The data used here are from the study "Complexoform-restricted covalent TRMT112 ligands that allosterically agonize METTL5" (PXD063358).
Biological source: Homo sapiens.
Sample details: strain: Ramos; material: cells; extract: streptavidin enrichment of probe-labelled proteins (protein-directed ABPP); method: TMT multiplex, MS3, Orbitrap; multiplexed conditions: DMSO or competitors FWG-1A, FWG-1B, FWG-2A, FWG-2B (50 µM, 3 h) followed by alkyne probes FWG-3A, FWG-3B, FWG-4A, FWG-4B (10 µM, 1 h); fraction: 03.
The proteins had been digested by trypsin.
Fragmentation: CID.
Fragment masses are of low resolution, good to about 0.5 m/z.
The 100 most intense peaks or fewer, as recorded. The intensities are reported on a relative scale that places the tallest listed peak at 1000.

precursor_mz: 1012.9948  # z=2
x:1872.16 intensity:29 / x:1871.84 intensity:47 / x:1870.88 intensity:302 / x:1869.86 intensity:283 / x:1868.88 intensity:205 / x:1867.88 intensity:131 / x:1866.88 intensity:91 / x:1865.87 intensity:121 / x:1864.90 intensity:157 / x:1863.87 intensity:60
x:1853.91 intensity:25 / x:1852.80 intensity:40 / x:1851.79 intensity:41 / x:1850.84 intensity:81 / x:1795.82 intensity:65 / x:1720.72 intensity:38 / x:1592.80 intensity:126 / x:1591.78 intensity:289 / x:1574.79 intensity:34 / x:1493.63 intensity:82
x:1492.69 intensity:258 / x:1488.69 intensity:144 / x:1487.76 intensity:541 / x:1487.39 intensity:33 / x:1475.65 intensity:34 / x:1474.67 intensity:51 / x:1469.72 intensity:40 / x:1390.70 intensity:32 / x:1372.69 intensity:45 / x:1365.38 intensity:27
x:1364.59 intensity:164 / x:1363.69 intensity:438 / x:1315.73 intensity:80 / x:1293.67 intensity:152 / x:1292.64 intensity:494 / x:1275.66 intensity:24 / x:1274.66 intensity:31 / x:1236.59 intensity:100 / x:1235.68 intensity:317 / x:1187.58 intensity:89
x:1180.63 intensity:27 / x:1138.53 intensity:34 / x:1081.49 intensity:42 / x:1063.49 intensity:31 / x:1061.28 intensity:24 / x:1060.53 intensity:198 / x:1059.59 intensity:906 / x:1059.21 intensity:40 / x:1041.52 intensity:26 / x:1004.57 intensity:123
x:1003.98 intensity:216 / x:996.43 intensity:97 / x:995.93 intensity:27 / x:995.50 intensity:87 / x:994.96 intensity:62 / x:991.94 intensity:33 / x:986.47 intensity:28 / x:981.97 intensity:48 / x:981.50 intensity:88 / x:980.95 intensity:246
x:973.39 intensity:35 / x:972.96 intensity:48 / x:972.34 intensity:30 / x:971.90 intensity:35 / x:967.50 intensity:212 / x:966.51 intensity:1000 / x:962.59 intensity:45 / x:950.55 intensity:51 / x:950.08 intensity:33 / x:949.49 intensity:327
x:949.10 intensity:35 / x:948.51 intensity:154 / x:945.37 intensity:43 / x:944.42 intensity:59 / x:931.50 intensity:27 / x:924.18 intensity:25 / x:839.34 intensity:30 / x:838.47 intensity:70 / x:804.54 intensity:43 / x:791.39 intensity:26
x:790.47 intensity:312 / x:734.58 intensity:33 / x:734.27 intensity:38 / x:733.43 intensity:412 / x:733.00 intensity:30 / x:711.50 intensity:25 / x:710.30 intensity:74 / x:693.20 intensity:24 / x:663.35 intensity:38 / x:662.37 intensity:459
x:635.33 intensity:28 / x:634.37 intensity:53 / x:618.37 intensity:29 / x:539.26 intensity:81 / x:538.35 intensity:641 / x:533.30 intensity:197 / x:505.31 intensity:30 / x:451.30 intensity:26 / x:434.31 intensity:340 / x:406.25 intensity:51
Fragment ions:
a1	406.25
b1	434.31
y3	451.30
a2	505.31
b2	533.30
y4	538.35
y4 M+1	539.26
y11^2	618.37
a3	634.37
b3	662.37
b3 M+1	663.35
y6	710.30
b4	733.43
b4 M+1	734.27
b5	790.47
b5 M+1	791.39
y7	838.47
y7 M+1	839.34
b7	944.42
b7 M+1	945.37
y8-18	948.51
y8-17	949.49
y8	966.51
y8 M+1	967.50
precursor-18^2	1003.98
b8-18	1041.52
b8	1059.59
b8 M+1	1060.53
y9-18	1063.49
y9	1081.49
y10	1138.53
b9	1187.58
y11	1235.68
y11 M+1	1236.59
y12-18	1274.66
y12	1292.64
y12 M+1	1293.67
b10	1315.73
y13	1363.69
y13 M+1	1364.59
b11	1372.69
b12-18	1469.72
y14-18	1474.67
b12	1487.76
b12 M+1	1488.69
y14	1492.69
y14 M+1	1493.63
y15	1591.78
y15 M+1	1592.80
b14-17	1720.72
b15	1850.84
b15 M+1	1851.79
Leading candidate: [TMTpro]-EVEAGPGDQQGDSYLR
How sure: 99%
Modifications: a TMTpro tag on the N-terminus | Elemental formula: C79[13C]7H134N22[15N]2O32 | Precursor mass error: -1.0 ppm | Share of listed intensity explained: 75% | Backbone bonds with an ion: 14 of 15 | Protein match: WD repeat-containing protein 62 (WDR62, O43379) | Organism: Homo sapiens | Order not fixed by the main ion series: Y14-L15